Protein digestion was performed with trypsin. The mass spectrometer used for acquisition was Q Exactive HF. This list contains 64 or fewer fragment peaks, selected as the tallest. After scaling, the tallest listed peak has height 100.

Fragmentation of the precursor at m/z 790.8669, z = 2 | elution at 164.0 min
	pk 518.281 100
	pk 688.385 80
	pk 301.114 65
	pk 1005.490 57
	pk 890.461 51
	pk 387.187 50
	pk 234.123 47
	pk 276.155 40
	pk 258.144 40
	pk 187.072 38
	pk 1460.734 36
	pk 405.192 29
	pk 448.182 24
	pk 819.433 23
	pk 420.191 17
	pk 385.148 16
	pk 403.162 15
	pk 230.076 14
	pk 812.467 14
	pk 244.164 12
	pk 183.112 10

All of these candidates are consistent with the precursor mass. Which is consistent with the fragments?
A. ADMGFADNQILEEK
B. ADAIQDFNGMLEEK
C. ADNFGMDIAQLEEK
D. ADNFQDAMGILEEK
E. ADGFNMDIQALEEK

D, peptide ADNFQDAMGILEEK.

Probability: 99%
Labelled peaks:
518.281 y4
688.385 y6
301.114 b3
1005.490 y9
890.461 y8
387.187 y3-H2O
276.155 y2
258.144 y2-H2O
187.072 b2
405.192 y3
448.182 b4
819.433 y7
230.076 internal DN